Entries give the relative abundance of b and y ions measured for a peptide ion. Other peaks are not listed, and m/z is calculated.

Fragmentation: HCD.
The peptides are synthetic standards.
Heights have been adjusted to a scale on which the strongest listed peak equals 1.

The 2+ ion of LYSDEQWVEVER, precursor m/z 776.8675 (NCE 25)
m/z 175.119: 0.11 y1+
m/z 277.155: 0.53 b2+
m/z 304.162: 0.21 y2+
m/z 364.187: 0.12 b3+
m/z 403.230: 0.21 y3+
m/z 473.243: 0.02 y7++
m/z 479.214: 0.08 b4+
m/z 532.273: 0.53 y4+
m/z 608.256: 0.07 b5+
m/z 631.341: 0.49 y5+
m/z 638.794: 0.08 y10++
m/z 720.326: 0.14 y11++
m/z 736.315: 0.09 b6+
m/z 817.420: 0.59 y6+
m/z 922.394: 0.07 b7+
m/z 945.479: 0.29 y7+
m/z 1021.463: 0.06 b8+
m/z 1074.521: 0.16 y8+
m/z 1150.505: 0.02 b9+
m/z 1189.548: 0.20 y9+
m/z 1249.573: 0.02 b10+
m/z 1276.580: 1.00 y10+
m/z 1439.644: 0.06 y11+

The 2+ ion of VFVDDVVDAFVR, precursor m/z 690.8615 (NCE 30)
m/z 175.119: 0.06 y1+
m/z 247.144: 1.00 b2+
m/z 274.187: 0.04 y2+
m/z 346.213: 0.08 b3+
m/z 403.232: 0.04 y7++
m/z 421.256: 0.07 y3+
m/z 461.239: 0.04 b4+
m/z 492.293: 0.28 y4+
m/z 576.266: 0.14 b5+
m/z 607.320: 0.29 y5+
m/z 641.327: 0.03 y11++
m/z 675.335: 0.03 b6+
m/z 706.388: 0.63 y6+
m/z 805.457: 0.28 y7+
m/z 920.484: 0.32 y8+
m/z 1035.510: 0.86 y9+
m/z 1134.579: 0.87 y10+
m/z 1281.647: 0.07 y11+

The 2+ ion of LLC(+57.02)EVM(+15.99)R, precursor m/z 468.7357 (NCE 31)
m/z 175.119: 0.06 y1+
m/z 227.175: 0.17 b2+
m/z 322.154: 0.05 y2+
m/z 355.652: 0.16 y5++
m/z 387.206: 0.03 b3+
m/z 412.194: 0.08 y6++
m/z 421.223: 0.13 y3+
m/z 550.265: 0.24 y4+
m/z 710.296: 1.00 y5+
m/z 823.380: 0.17 y6+

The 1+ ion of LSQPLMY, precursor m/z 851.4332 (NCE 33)
m/z 182.081: 0.27 y1+
m/z 201.123: 0.45 b2+
m/z 313.122: 0.98 y2+
m/z 329.182: 0.18 b3+
m/z 426.235: 0.23 b4+
m/z 523.258: 1.00 y4+
m/z 539.319: 0.15 b5+
m/z 651.317: 0.04 y5+
m/z 670.359: 0.08 b6+